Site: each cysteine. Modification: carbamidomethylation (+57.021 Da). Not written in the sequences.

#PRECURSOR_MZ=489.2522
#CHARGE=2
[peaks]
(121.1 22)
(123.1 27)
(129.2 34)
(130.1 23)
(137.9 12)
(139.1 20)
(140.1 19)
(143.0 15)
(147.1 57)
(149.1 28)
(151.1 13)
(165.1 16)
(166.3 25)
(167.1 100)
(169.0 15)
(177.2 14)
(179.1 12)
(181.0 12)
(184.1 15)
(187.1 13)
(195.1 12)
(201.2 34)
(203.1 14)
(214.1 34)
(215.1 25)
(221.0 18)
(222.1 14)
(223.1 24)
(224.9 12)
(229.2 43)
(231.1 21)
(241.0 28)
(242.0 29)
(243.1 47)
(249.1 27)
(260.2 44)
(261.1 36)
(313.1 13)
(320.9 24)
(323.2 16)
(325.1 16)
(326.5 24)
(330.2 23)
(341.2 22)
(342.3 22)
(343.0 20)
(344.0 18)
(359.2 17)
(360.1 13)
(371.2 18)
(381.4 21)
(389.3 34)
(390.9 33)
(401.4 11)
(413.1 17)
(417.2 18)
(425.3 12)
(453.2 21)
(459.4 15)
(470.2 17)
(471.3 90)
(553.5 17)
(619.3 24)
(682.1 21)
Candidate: EAEEKMLK (prob. 70%)
Ion assignments: y1-H2O 129.2 | y1 147.1 | b2 201.2 | y2 260.2 | b3 330.2 | y6²⁺ 389.3

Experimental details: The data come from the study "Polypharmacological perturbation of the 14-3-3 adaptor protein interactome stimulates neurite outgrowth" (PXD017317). Sampled organism(s): Rattus norvegicus. Digestion of the proteins employed trypsin. Instrument: Orbitrap Fusion. Fragment tolerance: 0.5 m/z.